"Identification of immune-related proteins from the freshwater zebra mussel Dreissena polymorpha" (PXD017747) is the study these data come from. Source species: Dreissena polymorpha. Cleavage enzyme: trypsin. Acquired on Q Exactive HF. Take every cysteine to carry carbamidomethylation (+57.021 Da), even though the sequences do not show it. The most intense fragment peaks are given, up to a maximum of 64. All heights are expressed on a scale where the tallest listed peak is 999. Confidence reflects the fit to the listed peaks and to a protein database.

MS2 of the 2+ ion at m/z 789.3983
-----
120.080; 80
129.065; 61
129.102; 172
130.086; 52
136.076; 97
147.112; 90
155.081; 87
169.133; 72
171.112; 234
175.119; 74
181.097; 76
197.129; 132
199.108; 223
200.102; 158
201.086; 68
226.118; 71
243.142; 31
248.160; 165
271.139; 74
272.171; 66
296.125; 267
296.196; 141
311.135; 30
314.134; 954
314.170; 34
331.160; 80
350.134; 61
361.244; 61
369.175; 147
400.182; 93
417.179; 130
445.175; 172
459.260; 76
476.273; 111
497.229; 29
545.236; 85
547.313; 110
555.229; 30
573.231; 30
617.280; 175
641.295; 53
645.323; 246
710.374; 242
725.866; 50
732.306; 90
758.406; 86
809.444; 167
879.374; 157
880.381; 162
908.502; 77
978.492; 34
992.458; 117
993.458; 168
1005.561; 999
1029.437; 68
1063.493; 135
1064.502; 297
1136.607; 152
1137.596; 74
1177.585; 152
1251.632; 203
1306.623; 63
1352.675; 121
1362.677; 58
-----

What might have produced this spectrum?
GAPTDMPVVYADITK [very strong, 99%]

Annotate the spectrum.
[(129.065, "b(2)"), (129.102, "y(1)-H2O"), (130.086, "y(1)-NH3"), (136.076, "imm Y"), (147.112, "y(1)"), (226.118, "b(3)"), (248.160, "y(2)"), (296.125, "PTD-H2O internal"), (296.196, "PVV internal"), (314.134, "PTD internal"), (350.134, "YAD internal"), (361.244, "y(3)"), (445.175, "PTDM internal"), (459.260, "PVVY internal"), (476.273, "y(4)"), (545.236, "a(6)"), (547.313, "y(5)"), (555.229, "b(6)-H2O"), (573.231, "b(6)"), (641.295, "PTDMPV internal"), (645.323, "PVVYAD internal"), (710.374, "y(6)"), (809.444, "y(7)"), (908.502, "y(8)"), (1005.561, "y(9)"), (1136.607, "y(10)"), (1251.632, "y(11)"), (1352.675, "y(12)")]

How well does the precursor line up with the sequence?
m/z (calc) = 789.3976; error = +0.9 ppm.

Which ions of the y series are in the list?
y1, y2, y3, y4, y5, y6, y7, y8, y9, y10, y11 and y12.

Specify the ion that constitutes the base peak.
Identity of m/z 1005.561: y(9) - the last 9 residues (PVVYADITK), charge 1+.